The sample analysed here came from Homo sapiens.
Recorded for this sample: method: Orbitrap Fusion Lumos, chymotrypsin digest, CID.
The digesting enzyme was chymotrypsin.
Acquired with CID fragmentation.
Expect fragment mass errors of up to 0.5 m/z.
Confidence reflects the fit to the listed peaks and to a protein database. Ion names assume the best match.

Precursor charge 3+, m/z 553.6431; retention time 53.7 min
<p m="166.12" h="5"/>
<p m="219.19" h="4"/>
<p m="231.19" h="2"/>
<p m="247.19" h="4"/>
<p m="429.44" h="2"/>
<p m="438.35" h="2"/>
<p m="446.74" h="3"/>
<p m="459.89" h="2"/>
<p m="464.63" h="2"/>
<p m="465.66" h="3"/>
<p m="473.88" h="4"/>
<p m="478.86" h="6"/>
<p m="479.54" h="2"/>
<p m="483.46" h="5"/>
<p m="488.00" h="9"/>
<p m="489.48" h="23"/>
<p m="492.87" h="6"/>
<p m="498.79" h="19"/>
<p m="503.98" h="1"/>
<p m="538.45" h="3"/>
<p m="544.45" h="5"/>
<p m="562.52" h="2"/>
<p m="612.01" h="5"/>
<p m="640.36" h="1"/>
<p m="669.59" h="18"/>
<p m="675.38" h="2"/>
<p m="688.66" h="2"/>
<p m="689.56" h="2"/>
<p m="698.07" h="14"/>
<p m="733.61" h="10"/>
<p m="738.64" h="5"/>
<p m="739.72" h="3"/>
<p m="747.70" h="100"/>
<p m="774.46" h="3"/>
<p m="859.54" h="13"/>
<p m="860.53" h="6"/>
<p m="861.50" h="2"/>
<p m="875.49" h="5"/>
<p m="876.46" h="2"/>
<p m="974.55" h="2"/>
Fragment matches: 747.70 b13(2+) | 489.48 b8-H2O(2+) | 498.79 b8(2+) or b13(3+) | 669.59 b11(2+) | 698.07 b12(2+) | 166.12 y1 | 612.01 b10(2+) | 247.19 y2-H2O | 562.52 b9(2+)
Top hit: SARWPRKLQVDGVF
Reliability: 90%
Other candidates: none close
Modified residues: none; Molecular formula: C76H119N23O19; Calculated monoisotopic mass: 1657.9053 Da; Mass error: +1.3 ppm; Intensity explained: 61%; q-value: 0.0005; Organism: Homo sapiens